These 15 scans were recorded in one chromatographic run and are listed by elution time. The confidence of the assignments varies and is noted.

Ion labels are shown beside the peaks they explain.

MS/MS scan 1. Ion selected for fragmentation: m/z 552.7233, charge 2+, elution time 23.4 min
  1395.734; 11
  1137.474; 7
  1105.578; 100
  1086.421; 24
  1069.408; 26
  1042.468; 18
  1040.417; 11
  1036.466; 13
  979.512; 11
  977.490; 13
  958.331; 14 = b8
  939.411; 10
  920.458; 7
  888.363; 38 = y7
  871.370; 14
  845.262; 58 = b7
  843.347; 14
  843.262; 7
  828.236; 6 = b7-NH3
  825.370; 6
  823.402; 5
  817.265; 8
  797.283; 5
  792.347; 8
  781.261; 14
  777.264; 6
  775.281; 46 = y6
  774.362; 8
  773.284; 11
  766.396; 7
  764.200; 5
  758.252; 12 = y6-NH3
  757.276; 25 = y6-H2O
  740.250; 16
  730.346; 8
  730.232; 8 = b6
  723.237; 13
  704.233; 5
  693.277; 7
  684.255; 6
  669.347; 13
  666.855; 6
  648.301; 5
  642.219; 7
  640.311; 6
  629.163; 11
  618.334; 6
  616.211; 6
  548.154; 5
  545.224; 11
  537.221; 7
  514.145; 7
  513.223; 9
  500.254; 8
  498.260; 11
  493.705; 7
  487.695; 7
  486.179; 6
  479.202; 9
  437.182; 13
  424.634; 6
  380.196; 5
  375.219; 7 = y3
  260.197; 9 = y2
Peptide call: SEIDM[+15.9949]NDIK with an aluminium ion in place of three protons (+23.958 Da); the site is not settled, 0.90

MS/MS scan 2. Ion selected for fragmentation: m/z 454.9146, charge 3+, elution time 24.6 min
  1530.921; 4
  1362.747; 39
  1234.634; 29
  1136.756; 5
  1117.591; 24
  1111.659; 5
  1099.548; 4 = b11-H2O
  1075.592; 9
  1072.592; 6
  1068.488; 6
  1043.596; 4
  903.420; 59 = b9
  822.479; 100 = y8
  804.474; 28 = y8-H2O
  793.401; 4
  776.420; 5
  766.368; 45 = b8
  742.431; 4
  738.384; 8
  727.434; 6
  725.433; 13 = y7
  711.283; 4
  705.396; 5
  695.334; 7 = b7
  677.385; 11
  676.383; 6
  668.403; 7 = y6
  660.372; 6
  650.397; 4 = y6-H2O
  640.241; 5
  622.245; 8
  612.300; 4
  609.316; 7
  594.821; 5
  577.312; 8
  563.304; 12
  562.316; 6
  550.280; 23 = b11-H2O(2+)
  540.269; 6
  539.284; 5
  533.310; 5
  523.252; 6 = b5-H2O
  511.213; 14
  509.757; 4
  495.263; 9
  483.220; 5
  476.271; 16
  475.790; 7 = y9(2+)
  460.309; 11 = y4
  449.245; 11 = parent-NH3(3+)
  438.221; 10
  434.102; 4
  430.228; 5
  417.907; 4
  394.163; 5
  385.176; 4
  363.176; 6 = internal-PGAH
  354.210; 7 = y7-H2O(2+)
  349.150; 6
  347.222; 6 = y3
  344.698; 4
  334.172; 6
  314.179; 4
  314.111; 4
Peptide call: ED[-18.0106]SVKPGAHLTVK, 0.35; alternatively EDS[-18.0106]VKPGAHLTVK, 0.25; alternatively E[-18.0106]DSVKPGAHLTVK, 0.25
The doubt is over which residue is modified.

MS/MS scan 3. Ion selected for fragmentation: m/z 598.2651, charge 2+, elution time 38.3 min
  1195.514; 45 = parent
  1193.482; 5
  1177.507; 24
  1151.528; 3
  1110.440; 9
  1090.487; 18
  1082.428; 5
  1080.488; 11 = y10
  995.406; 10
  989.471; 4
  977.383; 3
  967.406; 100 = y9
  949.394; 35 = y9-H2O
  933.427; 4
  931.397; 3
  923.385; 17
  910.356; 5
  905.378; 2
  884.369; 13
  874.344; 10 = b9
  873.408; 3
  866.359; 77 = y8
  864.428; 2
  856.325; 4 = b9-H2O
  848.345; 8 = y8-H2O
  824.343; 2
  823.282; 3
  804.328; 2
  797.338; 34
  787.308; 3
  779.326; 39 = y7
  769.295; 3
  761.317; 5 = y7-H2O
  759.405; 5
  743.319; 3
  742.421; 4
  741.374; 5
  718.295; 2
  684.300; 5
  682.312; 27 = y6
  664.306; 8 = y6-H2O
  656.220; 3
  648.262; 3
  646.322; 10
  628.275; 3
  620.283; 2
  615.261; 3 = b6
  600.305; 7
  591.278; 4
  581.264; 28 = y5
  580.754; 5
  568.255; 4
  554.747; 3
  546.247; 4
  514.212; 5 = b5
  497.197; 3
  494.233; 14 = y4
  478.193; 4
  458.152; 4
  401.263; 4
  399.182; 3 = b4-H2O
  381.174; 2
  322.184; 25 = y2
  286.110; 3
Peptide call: DITSD[-18.0106]TSGDFR, 0.60; alternatively DITS[-18.0106]DTSGDFR, 0.25
The doubt is over which residue is modified.

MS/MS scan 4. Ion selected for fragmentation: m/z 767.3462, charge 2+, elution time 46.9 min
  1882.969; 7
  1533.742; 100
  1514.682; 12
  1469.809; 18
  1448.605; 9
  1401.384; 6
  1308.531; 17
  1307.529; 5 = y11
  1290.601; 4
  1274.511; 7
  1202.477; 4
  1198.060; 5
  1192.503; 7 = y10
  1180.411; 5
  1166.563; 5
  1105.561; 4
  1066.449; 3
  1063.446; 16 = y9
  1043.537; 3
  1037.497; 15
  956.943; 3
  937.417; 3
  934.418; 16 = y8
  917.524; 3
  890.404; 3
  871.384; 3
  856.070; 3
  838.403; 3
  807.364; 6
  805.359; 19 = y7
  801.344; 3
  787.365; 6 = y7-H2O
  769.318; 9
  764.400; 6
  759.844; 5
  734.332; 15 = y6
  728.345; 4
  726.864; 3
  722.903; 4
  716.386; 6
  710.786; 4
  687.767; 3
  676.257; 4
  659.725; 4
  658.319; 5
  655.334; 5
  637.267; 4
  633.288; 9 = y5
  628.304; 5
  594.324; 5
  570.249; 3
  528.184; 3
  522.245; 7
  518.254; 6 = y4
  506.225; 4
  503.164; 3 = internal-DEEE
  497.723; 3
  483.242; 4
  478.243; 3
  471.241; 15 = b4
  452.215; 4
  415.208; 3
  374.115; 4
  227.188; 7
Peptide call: LLDEEEATDN[+0.9840]DLR, 0.95
Matched intensity: 24%

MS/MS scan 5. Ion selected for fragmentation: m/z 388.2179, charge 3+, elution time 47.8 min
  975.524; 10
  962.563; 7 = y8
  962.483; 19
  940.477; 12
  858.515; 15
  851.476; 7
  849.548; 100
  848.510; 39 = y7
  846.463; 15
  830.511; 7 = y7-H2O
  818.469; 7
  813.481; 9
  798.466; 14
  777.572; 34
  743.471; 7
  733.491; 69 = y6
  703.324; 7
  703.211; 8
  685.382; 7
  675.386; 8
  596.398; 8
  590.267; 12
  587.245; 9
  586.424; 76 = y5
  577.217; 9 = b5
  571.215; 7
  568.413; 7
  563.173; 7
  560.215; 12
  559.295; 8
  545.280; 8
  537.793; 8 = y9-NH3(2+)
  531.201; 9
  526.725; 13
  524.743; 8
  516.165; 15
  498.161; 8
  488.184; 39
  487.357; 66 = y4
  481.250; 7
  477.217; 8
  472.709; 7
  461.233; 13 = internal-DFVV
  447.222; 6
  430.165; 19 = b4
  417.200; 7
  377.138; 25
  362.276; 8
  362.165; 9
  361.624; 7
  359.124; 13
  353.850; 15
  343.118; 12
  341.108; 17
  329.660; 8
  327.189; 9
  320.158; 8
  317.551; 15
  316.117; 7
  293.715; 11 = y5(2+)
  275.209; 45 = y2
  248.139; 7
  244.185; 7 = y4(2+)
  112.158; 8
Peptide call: AENDFVVLKK, 0.99
Matched intensity: 36%

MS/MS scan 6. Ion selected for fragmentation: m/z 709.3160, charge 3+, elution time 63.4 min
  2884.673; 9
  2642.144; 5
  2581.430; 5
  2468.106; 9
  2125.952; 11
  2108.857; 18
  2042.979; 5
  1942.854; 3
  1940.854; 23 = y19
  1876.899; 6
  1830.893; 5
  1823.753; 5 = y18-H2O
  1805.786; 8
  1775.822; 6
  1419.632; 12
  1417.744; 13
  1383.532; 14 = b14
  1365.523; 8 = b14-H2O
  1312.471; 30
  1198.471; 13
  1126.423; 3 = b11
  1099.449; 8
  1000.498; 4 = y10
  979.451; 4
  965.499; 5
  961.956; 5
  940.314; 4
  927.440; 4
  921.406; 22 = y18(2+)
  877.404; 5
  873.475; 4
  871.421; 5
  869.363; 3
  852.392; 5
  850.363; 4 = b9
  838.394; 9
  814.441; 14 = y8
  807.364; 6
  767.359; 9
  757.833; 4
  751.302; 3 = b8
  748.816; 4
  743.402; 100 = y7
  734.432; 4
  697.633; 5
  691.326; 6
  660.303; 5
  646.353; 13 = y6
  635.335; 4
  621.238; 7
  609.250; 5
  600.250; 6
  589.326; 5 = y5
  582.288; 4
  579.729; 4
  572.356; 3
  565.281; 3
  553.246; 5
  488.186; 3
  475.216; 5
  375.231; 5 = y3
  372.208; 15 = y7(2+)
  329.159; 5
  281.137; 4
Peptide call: GQVGGDVNVEM[+15.9949]DAAPGVDLSR with an aluminium ion in place of three protons (+23.958 Da); the site is not settled, 0.90

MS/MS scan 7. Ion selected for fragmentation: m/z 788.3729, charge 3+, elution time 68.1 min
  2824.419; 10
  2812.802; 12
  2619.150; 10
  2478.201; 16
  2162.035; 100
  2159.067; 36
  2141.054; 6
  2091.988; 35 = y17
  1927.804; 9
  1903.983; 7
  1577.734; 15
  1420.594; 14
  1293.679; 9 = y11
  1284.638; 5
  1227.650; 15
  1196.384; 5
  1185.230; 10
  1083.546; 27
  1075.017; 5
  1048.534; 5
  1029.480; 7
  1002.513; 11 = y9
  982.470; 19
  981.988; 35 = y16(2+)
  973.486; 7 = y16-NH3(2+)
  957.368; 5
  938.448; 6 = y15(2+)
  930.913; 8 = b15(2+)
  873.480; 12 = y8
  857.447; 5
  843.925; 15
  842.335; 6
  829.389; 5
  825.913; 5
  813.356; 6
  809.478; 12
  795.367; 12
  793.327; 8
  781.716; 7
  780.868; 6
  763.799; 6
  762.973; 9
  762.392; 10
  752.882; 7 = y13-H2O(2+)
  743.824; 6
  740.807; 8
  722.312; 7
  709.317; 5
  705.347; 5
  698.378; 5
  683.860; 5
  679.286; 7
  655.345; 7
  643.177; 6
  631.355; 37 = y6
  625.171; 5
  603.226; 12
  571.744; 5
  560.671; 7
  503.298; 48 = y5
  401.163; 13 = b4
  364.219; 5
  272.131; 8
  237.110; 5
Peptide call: AEAESW[+3.9949]YQTKYEELQVTAGR, 0.35

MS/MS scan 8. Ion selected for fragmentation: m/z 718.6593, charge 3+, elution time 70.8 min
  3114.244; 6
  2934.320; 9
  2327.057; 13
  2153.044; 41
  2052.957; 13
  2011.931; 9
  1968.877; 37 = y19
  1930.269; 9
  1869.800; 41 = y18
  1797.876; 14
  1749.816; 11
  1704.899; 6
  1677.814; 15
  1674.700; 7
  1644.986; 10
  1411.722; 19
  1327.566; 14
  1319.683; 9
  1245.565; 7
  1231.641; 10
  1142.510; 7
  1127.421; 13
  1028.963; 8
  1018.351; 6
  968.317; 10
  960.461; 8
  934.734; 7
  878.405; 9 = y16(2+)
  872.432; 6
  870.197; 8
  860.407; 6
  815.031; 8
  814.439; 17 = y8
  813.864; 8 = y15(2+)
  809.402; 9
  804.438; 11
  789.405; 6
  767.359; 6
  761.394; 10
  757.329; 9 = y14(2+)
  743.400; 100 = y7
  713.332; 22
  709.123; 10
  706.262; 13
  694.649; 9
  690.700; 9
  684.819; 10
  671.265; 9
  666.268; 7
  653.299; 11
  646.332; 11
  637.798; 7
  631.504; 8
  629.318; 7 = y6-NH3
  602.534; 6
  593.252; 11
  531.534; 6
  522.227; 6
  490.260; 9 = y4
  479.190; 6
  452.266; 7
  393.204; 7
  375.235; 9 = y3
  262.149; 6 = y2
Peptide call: GQVGGEINVEM[+15.9949]DAAPGVDLSR, carrying an aluminium ion in place of three protons (+23.958 Da) at an undetermined site, 0.90

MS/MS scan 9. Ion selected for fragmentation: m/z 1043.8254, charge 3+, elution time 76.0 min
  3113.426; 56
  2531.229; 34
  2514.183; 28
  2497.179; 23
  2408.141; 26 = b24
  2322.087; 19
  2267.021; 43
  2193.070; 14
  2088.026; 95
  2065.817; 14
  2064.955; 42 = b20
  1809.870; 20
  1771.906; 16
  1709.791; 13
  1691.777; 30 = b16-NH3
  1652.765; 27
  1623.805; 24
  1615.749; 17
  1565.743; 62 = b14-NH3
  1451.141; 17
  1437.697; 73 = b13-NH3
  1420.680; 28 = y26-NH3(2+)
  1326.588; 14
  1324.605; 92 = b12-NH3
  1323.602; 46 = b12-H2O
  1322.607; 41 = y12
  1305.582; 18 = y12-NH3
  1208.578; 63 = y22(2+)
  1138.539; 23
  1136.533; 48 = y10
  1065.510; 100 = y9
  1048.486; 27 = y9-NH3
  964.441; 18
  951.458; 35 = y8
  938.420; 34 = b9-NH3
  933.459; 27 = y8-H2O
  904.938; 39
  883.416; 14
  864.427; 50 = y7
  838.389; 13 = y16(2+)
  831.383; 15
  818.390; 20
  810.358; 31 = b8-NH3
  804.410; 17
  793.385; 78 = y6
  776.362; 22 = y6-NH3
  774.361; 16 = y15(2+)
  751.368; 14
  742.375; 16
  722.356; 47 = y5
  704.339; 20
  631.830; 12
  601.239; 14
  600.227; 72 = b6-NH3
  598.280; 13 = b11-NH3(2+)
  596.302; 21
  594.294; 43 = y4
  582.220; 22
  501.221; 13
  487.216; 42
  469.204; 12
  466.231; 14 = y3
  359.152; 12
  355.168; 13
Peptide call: QSGQTDPLQKEELQS[-18.0106]GVDAANSAAQQYQR, 0.15; alternatively QSGQTDPLQKEE[-18.0106]LQSGVDAANSAAQQYQR, 0.10; alternatively QSGQTDPLQKE[-18.0106]ELQSGVDAANSAAQQYQR, 0.10
The doubt is over which residue is modified.

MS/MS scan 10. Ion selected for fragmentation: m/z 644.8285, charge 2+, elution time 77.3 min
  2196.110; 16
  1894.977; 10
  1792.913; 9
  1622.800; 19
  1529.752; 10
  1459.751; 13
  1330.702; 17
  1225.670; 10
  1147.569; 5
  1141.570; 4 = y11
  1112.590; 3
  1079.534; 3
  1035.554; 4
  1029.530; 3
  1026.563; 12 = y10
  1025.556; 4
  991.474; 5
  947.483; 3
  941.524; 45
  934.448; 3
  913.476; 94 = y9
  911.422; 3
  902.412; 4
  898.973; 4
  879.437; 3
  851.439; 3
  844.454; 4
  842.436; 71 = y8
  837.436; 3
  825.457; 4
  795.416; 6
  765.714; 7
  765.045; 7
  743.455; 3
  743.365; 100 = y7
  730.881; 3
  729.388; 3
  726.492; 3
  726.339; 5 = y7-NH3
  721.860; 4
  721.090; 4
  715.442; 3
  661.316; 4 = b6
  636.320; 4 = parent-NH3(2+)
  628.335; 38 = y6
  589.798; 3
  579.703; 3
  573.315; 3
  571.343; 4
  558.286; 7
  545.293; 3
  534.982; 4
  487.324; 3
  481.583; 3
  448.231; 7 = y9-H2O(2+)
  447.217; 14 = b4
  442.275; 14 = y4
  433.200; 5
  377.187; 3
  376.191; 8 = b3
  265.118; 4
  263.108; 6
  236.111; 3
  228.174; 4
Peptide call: FDIAVDGEPLGR, 0.99
Matched intensity: 54%

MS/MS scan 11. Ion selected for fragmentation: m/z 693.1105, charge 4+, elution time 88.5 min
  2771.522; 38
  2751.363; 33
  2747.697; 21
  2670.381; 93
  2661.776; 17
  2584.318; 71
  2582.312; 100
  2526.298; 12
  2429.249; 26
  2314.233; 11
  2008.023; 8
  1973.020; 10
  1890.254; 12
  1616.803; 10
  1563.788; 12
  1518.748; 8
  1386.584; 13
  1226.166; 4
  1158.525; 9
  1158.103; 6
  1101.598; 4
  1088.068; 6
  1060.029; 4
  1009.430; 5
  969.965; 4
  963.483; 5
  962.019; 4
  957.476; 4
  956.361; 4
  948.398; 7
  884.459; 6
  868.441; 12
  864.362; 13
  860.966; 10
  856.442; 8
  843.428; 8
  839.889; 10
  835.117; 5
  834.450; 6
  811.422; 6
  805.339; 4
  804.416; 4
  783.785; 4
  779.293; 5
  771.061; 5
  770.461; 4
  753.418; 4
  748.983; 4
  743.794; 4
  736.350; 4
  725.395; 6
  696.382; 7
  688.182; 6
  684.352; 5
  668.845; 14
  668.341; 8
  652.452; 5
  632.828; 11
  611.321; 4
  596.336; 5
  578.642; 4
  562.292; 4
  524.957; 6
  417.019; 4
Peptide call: unknown

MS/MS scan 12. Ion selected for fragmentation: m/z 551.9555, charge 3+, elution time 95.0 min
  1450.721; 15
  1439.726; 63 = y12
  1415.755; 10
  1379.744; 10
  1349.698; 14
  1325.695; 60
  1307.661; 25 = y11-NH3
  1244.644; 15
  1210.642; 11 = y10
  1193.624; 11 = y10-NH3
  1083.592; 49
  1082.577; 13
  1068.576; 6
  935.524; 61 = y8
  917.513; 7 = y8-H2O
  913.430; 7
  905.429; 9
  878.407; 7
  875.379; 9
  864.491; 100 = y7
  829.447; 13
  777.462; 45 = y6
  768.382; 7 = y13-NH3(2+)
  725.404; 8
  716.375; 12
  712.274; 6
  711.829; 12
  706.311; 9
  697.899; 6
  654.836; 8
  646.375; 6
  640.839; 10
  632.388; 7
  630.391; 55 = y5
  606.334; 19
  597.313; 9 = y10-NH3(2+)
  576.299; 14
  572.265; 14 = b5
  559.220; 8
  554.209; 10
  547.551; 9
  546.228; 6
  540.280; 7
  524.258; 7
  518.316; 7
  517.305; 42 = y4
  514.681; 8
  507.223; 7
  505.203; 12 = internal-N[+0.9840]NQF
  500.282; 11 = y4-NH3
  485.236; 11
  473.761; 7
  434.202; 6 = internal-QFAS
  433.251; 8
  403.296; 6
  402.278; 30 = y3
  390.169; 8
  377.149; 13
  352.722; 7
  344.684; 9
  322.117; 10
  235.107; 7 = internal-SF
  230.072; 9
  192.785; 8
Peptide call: TLN[+0.9840]NQFASFIDKVR, 0.50; alternatively TLNN[+0.9840]QFASFIDKVR, 0.30; alternatively TLNNQ[+0.9840]FASFIDKVR, 0.15
The doubt is over which residue is modified.

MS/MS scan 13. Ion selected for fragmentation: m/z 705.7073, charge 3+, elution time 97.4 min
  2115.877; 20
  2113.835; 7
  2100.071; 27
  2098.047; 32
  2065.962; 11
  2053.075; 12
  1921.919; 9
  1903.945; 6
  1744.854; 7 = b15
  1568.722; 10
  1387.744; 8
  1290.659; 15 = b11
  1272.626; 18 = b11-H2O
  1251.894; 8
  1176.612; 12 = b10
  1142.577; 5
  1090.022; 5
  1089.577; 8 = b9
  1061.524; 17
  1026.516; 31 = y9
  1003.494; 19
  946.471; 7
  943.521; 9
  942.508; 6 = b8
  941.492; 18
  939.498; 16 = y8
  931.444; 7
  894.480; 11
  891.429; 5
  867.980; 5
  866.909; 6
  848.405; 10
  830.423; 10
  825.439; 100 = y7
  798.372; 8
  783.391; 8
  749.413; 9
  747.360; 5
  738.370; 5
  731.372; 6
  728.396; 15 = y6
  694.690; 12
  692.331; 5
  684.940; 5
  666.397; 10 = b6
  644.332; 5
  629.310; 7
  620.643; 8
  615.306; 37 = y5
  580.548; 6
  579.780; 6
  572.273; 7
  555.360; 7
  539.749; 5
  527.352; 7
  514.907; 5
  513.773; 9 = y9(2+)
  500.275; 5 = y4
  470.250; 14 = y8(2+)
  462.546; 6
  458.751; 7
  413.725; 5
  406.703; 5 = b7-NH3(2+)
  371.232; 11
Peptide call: KPVNVQM[+31.9898]LFSNPLDEPVR, 0.90
Matched intensity: 41%

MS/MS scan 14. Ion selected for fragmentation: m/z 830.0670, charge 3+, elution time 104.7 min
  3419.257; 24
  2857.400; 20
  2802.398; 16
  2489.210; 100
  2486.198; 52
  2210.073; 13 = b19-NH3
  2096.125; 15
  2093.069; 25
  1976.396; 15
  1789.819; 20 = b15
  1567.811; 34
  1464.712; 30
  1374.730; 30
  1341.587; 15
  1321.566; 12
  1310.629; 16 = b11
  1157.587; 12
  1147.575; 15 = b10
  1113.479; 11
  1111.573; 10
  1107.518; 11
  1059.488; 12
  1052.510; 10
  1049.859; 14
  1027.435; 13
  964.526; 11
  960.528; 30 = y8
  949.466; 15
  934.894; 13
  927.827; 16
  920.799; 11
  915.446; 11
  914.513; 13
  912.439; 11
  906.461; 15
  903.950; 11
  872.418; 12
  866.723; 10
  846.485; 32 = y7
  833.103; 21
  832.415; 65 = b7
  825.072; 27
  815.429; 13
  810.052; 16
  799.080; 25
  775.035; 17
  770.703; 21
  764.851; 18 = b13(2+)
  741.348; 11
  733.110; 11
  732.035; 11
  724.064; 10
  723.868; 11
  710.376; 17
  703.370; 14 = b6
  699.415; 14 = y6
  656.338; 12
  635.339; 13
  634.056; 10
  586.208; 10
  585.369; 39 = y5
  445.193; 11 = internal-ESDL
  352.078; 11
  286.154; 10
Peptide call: KGW[+3.9949]EVVESDLYAM[+15.9949]NFNPIISR, 0.35

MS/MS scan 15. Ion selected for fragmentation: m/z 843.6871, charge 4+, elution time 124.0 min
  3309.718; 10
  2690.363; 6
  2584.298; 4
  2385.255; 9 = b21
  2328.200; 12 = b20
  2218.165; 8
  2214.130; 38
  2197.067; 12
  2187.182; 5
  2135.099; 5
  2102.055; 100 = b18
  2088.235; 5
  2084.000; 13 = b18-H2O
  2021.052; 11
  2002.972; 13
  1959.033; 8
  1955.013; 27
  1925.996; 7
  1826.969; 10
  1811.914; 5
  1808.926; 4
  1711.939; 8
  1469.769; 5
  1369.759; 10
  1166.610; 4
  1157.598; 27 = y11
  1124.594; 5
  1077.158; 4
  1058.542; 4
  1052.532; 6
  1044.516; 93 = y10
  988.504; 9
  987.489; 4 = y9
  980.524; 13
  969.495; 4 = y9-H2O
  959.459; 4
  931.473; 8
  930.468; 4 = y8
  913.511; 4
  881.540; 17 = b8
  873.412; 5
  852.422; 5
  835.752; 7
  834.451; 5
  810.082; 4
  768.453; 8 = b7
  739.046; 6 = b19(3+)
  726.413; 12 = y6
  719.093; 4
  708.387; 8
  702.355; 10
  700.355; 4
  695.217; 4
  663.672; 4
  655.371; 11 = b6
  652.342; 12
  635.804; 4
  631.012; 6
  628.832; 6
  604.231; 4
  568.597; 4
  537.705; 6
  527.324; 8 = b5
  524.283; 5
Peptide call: VADKIQLINNMLDKVNEM[+31.9898]IIGGGM[+15.9949]AFTFLK, 0.40

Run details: The sample was taken from Homo sapiens. Experimental condition: material: esophageal biopsy. Peptides were generated by digestion with trypsin. Instrument | timsTOF Pro 2.